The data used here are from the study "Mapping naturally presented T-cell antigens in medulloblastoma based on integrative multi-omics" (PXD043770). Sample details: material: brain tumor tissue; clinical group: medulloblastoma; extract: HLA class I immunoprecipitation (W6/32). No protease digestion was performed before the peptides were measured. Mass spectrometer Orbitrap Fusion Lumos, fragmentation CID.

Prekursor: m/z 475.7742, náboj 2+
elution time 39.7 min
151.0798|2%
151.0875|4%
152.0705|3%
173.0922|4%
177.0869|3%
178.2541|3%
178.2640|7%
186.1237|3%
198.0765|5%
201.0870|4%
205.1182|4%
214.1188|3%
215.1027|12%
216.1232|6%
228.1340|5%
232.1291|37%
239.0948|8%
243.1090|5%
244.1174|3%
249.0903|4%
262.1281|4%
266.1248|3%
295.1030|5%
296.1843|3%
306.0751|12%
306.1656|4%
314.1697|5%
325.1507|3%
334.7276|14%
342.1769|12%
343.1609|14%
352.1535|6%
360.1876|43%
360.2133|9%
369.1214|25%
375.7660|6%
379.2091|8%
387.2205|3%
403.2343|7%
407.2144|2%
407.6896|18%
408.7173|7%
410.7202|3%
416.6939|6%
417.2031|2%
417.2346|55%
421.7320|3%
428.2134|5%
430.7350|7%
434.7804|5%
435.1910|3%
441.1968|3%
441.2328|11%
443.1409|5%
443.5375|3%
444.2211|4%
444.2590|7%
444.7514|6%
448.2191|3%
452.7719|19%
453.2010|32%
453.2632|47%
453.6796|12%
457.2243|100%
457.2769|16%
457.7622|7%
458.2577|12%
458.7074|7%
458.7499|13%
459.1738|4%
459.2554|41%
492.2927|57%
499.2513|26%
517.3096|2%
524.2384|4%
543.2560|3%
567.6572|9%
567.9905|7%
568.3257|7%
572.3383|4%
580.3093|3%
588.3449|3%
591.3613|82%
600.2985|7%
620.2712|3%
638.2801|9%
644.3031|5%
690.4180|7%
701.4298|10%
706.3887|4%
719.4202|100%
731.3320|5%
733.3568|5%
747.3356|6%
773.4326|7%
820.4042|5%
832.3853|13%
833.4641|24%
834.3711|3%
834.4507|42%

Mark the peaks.
ion	m/z
y2+	232.1291
y3+	360.1876
y4+	459.2554
y5+	572.3383
b2+	266.1248
b3+	379.2091
b4+	492.2927
b5+	591.3613
b5++	296.1843
b6+	719.4202
b6++	360.2133
b7+	833.4641
b7++	417.2346
y2-H2O+	214.1188
y2-NH3+	215.1027
y3-H2O+	342.1769
y3-NH3+	343.1609
b7-NH3++	408.7173
int(VQ)	228.1340
int(QN)	243.1090

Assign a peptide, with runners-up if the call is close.
HQIIVQNV
Reliability: almost certain
Likely interfering peptide: AEINATM[Oxidation]SV [z=2] - b2+ 201.0870, y2+ 205.1182, b3+ 314.1697, y3+ 352.1535, b4+ 428.2134, y4+ 453.2010, b5+ 499.2513, y5+ 524.2384, b6+ 600.2985, y6+ 638.2801, b7+ 747.3356, b8+ 834.3711